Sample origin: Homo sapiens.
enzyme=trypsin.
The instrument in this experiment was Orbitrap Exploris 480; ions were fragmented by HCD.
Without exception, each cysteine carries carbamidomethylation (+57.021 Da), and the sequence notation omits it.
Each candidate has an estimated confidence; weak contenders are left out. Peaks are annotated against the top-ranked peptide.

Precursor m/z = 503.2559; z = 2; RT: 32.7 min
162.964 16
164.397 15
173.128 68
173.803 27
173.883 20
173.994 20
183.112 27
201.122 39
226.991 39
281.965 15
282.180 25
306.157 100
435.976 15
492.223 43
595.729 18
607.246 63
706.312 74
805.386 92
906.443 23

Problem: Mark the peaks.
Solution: a2 = 173.128, b2-18 = 183.112, b2 = 201.122, b3-18 = 282.180, y2 = 306.157, y4 = 492.223, y5 = 607.246, y6 = 706.312, y7 = 805.386, y8 = 906.443

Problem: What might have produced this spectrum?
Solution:
* VTVVDADMR, confident

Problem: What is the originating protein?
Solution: Putative exonuclease GOR (REXO1L1P, Q8IX06), residues 520 to 528.

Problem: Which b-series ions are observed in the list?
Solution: b2.

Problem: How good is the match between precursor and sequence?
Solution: The m/z calculates to 503.2553, so the error is +1.2 ppm.